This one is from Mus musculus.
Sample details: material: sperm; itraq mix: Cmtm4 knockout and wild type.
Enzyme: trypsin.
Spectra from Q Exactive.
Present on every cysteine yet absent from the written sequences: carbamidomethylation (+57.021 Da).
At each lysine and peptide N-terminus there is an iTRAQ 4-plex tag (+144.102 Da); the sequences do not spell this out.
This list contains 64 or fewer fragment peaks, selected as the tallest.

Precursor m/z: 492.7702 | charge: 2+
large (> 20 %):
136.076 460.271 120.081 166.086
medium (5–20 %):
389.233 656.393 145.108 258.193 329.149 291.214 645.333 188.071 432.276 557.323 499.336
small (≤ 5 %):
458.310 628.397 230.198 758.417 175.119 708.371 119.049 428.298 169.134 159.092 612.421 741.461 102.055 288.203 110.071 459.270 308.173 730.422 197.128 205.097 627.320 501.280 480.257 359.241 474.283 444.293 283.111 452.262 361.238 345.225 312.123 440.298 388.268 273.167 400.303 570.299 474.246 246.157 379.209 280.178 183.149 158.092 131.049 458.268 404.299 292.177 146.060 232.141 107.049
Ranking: {"IMAPVYF": "95%"}
Elemental formula: C46[13C]3H73N8[15N]O10S; Backbone bonds with an ion: 6 of 6; Protein match: Acid ceramidase (Asah1, Q9WV54); Protein's organism: Mus musculus; Neutral mass: 983.526 Da
Ion assignments: 120.08 immonium F, 136.08 immonium Y, 145.11 whole tag, 166.09 y(1), 169.13 PV-CO internal, 197.13 PV internal, 230.20 a(1), 258.19 b(1), 329.15 y(2), 361.24 a(2), 389.23 b(2), 432.28 a(3), 460.27 b(3), 557.32 b(4), 628.40 a(5), 656.39 b(5)